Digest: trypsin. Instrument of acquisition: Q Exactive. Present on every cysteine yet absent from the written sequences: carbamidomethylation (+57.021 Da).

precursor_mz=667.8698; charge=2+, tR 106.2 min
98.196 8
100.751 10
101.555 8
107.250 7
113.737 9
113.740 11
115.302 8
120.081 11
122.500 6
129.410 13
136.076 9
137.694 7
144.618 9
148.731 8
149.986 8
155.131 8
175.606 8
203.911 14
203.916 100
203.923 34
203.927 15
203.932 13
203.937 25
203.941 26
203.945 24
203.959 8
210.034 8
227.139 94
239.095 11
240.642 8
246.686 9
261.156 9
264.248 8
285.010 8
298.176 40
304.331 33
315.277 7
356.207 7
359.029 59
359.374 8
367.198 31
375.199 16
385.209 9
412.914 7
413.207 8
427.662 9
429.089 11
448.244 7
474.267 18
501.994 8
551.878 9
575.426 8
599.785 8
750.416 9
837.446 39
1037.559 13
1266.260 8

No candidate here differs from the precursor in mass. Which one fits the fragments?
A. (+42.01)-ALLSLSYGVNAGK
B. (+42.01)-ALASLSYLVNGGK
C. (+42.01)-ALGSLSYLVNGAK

Candidate B: (+42.01)-ALASLSYLVNGGK. Ion matches (b and y): 1 for A, 9 for B and 1 for C.

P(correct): 99%
Peak annotations: 136.08 immonium Y, 227.14 b2+, 261.16 y3+, 298.18 b3+, 367.20 b4-H2O+, 375.20 y4+, 385.21 b4+, 474.27 y5+, 750.42 y7+, 837.45 y8+, 1037.56 y10+